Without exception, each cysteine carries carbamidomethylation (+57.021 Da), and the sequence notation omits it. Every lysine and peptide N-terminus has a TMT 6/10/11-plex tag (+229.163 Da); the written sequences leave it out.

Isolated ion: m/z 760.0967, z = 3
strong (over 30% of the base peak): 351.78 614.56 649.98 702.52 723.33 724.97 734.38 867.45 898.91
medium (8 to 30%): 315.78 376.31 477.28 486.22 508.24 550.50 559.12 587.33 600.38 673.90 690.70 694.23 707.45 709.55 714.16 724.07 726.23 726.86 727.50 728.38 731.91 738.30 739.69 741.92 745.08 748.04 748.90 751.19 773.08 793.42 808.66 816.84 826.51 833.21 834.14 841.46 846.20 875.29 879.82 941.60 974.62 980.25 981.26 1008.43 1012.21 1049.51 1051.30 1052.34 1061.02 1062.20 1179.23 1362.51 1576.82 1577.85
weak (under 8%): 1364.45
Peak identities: 734.38 y6, 833.21 y7 +V, 1576.82 y14, 702.52 b2 +KD, 351.78 b2(2+), 486.22 b5(2+) +PAT, 550.50 b6(2+) +Q, 614.56 b7(2+) +Q, 649.98 b8(2+) +A, 723.33 b9(2+) +F, 773.08 b10(2+) +V, 875.29 b12(2+) +FG, 587.33 y5 or b1, 846.20 y15(2+) or b11(2+), 834.14 y7 13C, 1577.85 y14 13C
Possible sequences:
1. KDPATQQAFVFGQNLR: 99%
Elemental formula: C97[13C]8H166N26[15N]2O28
Precursor error: +2.1 ppm
Protein match: Ran-binding protein 3 (RANBP3, Q9H6Z4)
Organism: Homo sapiens

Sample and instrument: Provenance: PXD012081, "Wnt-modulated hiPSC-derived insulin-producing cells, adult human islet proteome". The sample material stems from Homo sapiens. Conditions of this sample: run type: fraction series; material: hiPSC-derived pancreatic endocrine cells and adult pancreatic islets (mixed in TMT pool); extract: basic pH reversed-phase peptide fraction. Protease used: trypsin. Instrument used: Orbitrap Fusion. Fragmentation used: CID. The fragment scans are low resolution (about ±0.5 m/z).